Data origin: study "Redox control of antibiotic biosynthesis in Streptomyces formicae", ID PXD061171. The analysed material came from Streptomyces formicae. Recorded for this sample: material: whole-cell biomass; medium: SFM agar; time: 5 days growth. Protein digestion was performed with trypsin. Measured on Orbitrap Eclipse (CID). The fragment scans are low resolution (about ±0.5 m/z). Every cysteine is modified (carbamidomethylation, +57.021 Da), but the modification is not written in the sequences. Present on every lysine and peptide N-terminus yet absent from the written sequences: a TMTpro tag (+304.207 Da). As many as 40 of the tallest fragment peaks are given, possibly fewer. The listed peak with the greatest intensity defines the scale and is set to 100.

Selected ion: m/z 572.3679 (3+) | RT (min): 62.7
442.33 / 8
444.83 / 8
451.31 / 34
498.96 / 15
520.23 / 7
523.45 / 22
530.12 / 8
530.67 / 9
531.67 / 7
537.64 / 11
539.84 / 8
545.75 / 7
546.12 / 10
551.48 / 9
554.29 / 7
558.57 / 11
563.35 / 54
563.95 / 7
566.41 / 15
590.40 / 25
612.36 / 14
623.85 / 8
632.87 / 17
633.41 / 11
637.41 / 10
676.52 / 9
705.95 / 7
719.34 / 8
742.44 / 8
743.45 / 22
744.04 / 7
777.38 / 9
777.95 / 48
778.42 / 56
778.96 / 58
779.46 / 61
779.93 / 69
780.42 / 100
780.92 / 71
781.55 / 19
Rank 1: GLDELKK [95%]
Modifications: only the fixed ones | Share of listed intensity explained: 20% | Cleavages seen: 4 of 6 | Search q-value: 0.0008 | Measured neutral mass: 1714.082 Da | Order taken from the database: G1-D3
Identified fragments:
442.33	y_2^2+
451.31	y_1
498.96	y_3^2+
563.35	y_4^2+
566.41	p-H2O^3+
590.40	b_3
632.87	b_6^2+
719.34	b_4